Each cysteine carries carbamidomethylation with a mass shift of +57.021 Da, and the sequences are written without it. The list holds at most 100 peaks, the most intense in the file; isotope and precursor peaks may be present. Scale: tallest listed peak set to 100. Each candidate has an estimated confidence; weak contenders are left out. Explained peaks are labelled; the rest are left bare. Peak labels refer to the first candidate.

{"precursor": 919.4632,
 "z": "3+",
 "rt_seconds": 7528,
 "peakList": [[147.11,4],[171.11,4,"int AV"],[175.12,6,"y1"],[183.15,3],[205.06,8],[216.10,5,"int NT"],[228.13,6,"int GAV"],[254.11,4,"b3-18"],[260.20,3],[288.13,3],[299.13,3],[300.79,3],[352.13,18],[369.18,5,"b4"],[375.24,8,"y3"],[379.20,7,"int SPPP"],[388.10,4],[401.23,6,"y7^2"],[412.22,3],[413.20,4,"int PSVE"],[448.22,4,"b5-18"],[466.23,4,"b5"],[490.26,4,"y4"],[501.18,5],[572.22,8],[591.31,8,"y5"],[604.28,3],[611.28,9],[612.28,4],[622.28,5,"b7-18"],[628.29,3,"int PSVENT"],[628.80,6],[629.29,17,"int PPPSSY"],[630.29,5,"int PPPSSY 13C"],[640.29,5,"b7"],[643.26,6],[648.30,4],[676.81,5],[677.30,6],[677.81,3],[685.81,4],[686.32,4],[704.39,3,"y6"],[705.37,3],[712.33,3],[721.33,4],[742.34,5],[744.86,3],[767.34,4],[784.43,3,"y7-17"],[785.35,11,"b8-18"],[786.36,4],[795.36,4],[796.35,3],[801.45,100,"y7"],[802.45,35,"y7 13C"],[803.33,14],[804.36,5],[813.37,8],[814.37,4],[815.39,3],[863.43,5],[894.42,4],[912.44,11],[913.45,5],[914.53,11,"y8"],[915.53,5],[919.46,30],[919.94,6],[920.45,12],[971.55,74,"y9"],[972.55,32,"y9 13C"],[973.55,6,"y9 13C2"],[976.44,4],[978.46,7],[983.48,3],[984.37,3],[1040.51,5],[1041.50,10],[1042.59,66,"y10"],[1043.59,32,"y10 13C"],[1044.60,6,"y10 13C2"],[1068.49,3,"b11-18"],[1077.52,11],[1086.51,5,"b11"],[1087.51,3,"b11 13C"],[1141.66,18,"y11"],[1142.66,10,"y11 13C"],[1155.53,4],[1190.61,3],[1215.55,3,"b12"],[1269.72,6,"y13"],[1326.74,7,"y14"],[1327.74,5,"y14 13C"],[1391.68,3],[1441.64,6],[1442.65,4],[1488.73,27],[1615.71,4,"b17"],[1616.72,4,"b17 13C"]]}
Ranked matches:
1. SSPPPSSYPSVENTGGAVAGLPLTDLSR [confident, 99%]
Molecular formula: C119H190N32O43; Protein match: NADH:ubiquinone oxidoreductase subunit V3 (Ndufv3, G3V644); Position in protein: 80-107; Taxon: Rattus norvegicus; Residues whose order the peaks leave open: S1-P4, Y8-V11, N13-T14, G16-A17, L26-S27

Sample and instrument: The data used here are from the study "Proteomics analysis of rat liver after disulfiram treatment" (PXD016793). The material is from Rattus norvegicus. The sample: strain: Sprague-Dawley; material: liver; treatment: disulfiram; dose: 100 mg/kg body weight; medium: standard diet; time: 12 weeks. Enzyme: trypsin. Mass spectrometer: Q Exactive. Fragmentation method: HCD.